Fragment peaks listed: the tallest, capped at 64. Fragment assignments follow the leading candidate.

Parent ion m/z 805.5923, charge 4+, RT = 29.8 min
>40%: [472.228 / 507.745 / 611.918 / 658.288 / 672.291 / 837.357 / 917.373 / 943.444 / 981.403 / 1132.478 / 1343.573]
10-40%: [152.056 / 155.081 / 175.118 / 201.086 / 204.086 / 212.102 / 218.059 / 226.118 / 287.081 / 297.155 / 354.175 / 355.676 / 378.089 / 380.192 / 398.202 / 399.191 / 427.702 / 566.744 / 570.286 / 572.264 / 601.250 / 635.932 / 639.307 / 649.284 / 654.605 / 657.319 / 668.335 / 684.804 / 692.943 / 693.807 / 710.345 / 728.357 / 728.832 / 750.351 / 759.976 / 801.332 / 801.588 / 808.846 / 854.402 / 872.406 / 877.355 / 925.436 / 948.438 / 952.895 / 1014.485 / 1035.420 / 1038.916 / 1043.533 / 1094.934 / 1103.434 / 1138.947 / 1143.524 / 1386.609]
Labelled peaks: 155.081: internal PG, 175.118: y1, 201.086: y4(3+), 212.102: internal PN, 218.059: internal C[Carbamidomethyl]G, 378.089: internal C[Carbamidomethyl]GC[Carbamidomethyl], 380.192: b5-18, 398.202: b5, 566.744: y9(2+), 570.286: b7, 601.250: y4, 611.918: y15(3+), 639.307: b8-18, 654.605: y17(3+), 657.319: b8, 672.291: y11(2+), 692.943: y18(3+), 710.345: b9-18, 728.357: b9, 728.832: y12(2+), 801.332: precursor-17(4+), 801.588: precursor-17(4+) isotope, 808.846: y13(2+), 837.357: y14(2+), 854.402: b11-18, 872.406: b11, 877.355: y6, 917.373: y15(2+), 925.436: b12-18, 943.444: b12, 952.895: y16(2+), 981.403: y17(2+), 1014.485: b13, 1035.420: y8, 1038.916: y18(2+), 1103.434: y19(2+), 1132.478: y9, 1138.947: y20(2+), 1143.524: b14, 1343.573: y11, 1386.609: b17
Best match: PTGAATASASGAAEDGAC[Carbamidomethyl]GC[Carbamidomethyl]LPNPGTFEEC[Carbamidomethyl]HR - 45%; TPGAATASASGAAEDGAC[Carbamidomethyl]GC[Carbamidomethyl]LPNPGTFEEC[Carbamidomethyl]HR - 30%
The order of two neighbouring residues is in doubt.
Precursor neutral mass: 3218.340 Da

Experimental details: Enzyme used for proteolysis: trypsin. Fragmentation mode: HCD.